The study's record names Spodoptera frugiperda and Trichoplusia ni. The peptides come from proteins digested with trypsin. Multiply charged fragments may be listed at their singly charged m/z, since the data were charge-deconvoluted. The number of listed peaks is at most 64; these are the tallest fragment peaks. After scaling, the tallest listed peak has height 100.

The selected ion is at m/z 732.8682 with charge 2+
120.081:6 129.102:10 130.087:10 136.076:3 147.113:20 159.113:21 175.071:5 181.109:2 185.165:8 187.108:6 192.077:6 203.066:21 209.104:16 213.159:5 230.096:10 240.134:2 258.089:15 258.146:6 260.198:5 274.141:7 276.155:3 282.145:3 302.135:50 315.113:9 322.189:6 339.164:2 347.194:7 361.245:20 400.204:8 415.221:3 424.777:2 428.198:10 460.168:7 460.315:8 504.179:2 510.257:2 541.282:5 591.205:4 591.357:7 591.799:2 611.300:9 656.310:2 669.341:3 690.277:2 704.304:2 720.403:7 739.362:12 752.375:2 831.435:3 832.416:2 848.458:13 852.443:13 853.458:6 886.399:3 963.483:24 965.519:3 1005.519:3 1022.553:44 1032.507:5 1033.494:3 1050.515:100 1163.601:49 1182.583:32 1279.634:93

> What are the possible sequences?
SDVLSDQEMVTLK [99%]

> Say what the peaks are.
129.102: y1-H2O, 130.087: y1-NH3, 147.113: y1, 175.071: a2, 185.165: int VL-CO, 203.066: b2, 213.159: int VL, 260.198: y2, 274.141: a3, 302.135: b3, 361.245: y3, 415.221: b4, 460.168: int SDQE, 460.315: y4, 504.179: int DQEM, 591.357: y5, 720.403: y6, 831.435: y7-NH3, 848.458: y7, 963.483: y8, 1032.507: y9-H2O, 1033.494: y9-NH3, 1050.515: y9, 1163.601: y10

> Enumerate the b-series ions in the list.
b2, b3 and b4.

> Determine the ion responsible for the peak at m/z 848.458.
m/z 848.458 is labelled y7, which refers to the last 7 residues (QEMVTLK), charge 1+.

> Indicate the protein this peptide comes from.
Nucleolar MIF4G domain-containing protein 1 homolog (LOC113497782, A0A7E5VY79, Trichoplusia ni), residues 853 to 865.

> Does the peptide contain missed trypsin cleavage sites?
Zero.